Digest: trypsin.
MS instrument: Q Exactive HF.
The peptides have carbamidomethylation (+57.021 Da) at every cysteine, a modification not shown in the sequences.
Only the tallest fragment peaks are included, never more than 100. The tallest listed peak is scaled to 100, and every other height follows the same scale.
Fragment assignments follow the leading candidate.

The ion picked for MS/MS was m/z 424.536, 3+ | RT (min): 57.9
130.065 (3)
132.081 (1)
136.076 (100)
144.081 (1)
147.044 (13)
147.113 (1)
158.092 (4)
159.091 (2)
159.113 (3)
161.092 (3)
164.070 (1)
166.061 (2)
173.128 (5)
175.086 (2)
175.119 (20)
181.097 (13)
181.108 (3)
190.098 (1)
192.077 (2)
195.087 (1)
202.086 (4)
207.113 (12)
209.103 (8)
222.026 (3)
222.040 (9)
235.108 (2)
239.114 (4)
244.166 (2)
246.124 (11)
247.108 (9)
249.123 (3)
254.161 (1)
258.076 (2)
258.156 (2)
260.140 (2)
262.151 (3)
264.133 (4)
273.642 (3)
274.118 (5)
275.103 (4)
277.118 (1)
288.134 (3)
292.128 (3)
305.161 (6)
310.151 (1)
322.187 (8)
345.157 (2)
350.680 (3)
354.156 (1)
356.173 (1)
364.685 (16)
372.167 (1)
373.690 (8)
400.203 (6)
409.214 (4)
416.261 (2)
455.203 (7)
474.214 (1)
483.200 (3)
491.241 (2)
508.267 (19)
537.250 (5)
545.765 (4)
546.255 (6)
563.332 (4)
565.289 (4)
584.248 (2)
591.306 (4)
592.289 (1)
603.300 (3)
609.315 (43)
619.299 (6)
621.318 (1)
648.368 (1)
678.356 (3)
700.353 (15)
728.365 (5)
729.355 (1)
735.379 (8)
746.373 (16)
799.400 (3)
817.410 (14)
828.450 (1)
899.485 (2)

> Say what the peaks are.
y1 +R 175.119; y2 +F 322.187; y3 +W 508.267; y4 +T 609.315; y4^2 305.161; y5 +H 746.373; y5^2 373.690; y6 +A 817.410; b2 +YQ 292.128; y1-17 158.092; y3-17 491.241; y3-17^2 246.124; y4-18 591.306; y4-17 592.289; y5-18 728.365; y5-18^2 364.685; y6-18 799.400; y6-18^2 400.203; y8-18^2 545.765; y8-17^2 546.255; b2-18 274.118; b2-17 275.103; a2 264.133; internal AH-28 181.108; internal YA-28 207.113; internal AH 209.103; internal YA 235.108; internal HT 239.114; internal TW-28 260.140; internal TW 288.134; internal AHT 310.151; internal YAH 372.167; immonium Y 136.076; immonium W 159.091

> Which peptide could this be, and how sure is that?
1. YQYAHTWFR 99%

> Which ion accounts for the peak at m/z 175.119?
Peak at m/z 175.119, assigned y1: the last residue (R), charge 1+.

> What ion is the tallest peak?
m/z 136.076 is due to immonium Y, that is, the immonium ion of tyrosine.